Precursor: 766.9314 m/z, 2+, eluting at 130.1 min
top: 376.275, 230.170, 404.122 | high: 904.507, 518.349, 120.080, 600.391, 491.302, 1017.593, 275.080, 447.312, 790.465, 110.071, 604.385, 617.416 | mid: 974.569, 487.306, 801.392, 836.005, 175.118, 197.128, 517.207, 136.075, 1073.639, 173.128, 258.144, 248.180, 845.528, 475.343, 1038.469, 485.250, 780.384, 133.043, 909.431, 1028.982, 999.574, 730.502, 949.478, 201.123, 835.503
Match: SLGMAVEDLVAAK(tmt) [very high, 99%]
PTMs: a TMT 6/10/11-plex tag on K13
Calculated mass: 1531.8483 Da
Mass error: -0.0 ppm
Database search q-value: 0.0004
Taxon: Felis catus
Neutral mass: 1531.848 Da
Assigned peaks: 376.275 -> y1; 230.170 -> whole tag; 518.349 -> y3; 600.391 -> y4-NH3; 447.312 -> y2; 617.416 -> y4; 974.569 -> y7; 1073.639 -> y8; 173.128 -> a2; 258.144 -> b3; 845.528 -> y6; 730.502 -> y5; 201.123 -> b2

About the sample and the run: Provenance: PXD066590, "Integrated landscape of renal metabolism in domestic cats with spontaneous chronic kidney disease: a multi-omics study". Origin (species): Felis catus. The sample: material: kidney cortex. Proteins were cut into peptides with trypsin. Recorded on Orbitrap Fusion Lumos.